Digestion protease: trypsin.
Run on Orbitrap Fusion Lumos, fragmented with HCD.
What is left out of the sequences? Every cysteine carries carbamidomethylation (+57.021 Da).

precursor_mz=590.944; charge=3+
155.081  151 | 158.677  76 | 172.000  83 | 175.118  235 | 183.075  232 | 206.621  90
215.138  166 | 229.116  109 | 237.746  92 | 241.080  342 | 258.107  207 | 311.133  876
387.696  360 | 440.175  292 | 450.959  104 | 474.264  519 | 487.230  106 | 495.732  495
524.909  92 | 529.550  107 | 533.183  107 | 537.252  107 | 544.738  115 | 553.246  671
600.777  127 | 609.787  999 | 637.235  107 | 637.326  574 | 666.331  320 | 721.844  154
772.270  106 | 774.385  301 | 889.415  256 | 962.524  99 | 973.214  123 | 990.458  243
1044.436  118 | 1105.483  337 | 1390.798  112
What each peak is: y1 +R 175.118, y4 +GLE 474.264, y5 +Y 637.326, y6 +H 774.385, y6++ 387.696, y7 +D 889.415, y8 +T 990.458, y8++ 495.732, y9 +D 1105.483, y9++ 553.246, y10++ +L 609.787, y11++ +I 666.331, b2 +(pyro)-QA 183.075, b3 +Q 311.133, b4 +E 440.175, y9-NH3++ 544.738, y10-H2O++ 600.777, y12-H2O++ 721.844, a2 155.081, int(LD) 229.116, int(QE) 258.107
Candidates, best first:
1. (pyro)-QAQEILDTDHYGLER (0.99)
Theoretical neutral mass: 1769.8220 Da
Share of listed intensity explained: 78%
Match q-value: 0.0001
Observed mass: 1769.810 Da
Stretches of unproven order: Q1-A2, G12-E14